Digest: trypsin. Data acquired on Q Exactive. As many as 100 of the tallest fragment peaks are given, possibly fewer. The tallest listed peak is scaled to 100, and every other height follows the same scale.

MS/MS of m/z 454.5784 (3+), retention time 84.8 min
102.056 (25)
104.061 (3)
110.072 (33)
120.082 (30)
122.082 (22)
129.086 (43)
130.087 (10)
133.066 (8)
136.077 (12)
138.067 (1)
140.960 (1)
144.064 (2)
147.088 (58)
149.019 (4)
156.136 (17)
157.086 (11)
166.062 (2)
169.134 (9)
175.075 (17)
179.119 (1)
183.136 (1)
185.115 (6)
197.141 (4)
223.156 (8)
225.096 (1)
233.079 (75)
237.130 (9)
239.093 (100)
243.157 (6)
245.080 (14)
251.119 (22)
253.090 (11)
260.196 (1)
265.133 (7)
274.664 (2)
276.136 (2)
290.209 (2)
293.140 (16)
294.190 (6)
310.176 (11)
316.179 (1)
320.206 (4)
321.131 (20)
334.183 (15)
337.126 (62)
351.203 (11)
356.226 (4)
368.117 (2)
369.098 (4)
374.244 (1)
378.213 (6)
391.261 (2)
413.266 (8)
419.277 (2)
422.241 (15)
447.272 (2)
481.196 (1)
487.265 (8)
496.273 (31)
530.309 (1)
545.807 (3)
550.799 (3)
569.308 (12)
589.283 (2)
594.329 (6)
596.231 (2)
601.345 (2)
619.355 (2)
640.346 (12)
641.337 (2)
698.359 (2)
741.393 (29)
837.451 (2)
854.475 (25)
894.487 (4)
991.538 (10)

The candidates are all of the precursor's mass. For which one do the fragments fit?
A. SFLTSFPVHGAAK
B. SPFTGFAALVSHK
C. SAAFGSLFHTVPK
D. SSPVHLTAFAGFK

Candidate D, SSPVHLTAFAGFK. Matched ions (b and y): 0 for A, 1 for B, 0 for C and 10 for D.

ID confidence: 99%
Identified fragments:
y3: 351.203
y4: 422.241
y5: 569.308
y6: 640.346
y7: 741.393
y8: 854.475
y9: 991.538
y9²⁺: 496.273
y10²⁺: 545.807
y11²⁺: 594.329
y1-NH3: 130.087
y8-NH3: 837.451
y9-H2O²⁺: 487.265
int FAG: 276.136
int PVHL: 447.272
int PVHLTA: 619.355
H immonium: 110.072
F immonium: 120.082